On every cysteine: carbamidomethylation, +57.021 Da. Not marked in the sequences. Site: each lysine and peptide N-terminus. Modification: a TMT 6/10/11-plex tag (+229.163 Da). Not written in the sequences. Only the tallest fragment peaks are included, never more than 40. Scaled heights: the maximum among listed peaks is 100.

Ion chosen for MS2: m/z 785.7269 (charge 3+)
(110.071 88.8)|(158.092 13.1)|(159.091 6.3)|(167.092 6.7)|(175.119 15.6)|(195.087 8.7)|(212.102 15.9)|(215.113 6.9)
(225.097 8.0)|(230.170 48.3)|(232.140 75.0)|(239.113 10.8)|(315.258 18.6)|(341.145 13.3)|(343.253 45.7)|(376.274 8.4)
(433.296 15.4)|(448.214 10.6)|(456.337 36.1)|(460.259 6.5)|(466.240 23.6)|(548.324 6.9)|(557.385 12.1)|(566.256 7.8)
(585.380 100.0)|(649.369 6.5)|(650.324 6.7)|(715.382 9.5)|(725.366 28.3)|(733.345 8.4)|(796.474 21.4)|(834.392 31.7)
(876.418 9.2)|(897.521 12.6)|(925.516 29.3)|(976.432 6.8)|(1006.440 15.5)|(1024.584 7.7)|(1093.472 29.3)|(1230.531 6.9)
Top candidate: IIEPNEVTHSGDTGVETDGR, probability 99%
Chemical formula: C95[13C]4H160N27[15N]O38
Calculated mass: 2354.1553 Da
Precursor error: +1.5 ppm
Intensity explained: 81%
Bonds covered: 14 of 19
Source protein: Isoform 3 of Xaa-Pro aminopeptidase 1 (XPNPEP1, Q9NQW7-3)
Location: 24-43
Protein's organism: Homo sapiens
Observed mass: 2354.159 Da
Order taken from the database: P4-N5, G11-D12, G14-E16, T17-D18
Annotated peaks: 585.380 [b3] | 110.071 [immonium H] | 232.140 [y2] | 230.170 [cleaved tag] | 343.253 [b1] | 456.337 [b2] | 834.392 [y8] | 1093.472 [y11] | 925.516 [b6] | 796.474 [b5] | 315.258 [a1] | 212.102 [internal PN] | 175.119 [y1] | 1006.440 [y10] | 341.145 [internal EPN] | 158.092 [y1-NH3] | 897.521 [a6] | 557.385 [a3] | 239.113 [internal TH] | 448.214 [y4] | 733.345 [y7] | 225.097 [internal HS] | 1024.584 [b7] | 1230.531 [y12] | 215.113 [y2-NH3]

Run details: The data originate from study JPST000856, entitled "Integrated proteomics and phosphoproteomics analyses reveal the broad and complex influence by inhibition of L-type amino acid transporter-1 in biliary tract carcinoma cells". Material from Homo sapiens was analysed. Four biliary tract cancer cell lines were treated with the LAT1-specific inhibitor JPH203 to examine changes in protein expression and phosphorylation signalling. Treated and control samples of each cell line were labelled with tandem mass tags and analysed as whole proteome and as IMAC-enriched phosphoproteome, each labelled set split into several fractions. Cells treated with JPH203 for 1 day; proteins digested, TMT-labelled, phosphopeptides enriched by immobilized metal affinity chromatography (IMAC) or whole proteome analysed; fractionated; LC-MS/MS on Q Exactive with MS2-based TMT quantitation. The enzyme used for digestion was trypsin. Mass spectrometer: Q Exactive.